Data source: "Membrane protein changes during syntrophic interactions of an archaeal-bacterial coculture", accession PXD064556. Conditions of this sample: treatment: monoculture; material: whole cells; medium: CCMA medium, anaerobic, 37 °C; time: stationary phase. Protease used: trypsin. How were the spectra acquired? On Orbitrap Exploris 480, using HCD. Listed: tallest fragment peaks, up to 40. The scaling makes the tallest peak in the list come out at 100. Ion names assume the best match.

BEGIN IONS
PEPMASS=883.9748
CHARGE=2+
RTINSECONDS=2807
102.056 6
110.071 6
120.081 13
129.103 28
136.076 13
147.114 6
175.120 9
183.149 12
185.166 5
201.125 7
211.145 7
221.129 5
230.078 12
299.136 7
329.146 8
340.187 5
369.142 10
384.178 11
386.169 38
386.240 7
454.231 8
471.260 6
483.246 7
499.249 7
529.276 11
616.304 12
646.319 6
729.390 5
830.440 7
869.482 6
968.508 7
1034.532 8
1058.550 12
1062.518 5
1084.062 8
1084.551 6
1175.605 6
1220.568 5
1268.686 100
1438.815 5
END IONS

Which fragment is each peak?
1268.69 = y12, 386.17 = b4, 230.08 = b2, 183.15 = int. IP-CO, 1058.55 = y10, 369.14 = b4-NH3, 175.12 = y1, 329.15 = b3, 211.15 = int. IP, 499.25 = b5, 830.44 = y8, 471.26 = a5, 646.32 = y6, 102.06 = imm(E), 340.19 = int. PIE

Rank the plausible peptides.
DNVGIPIEVAIAAVDDR (almost certain)
Apparently also in the isolation window: GKLENEVYEIPYEQDFKIALLKLHSMGADIDELSPEQR (5+), giving 529.28 = y4, 616.30 = y5, 729.39 = y6, 1062.52 = b9, 1175.61 = b10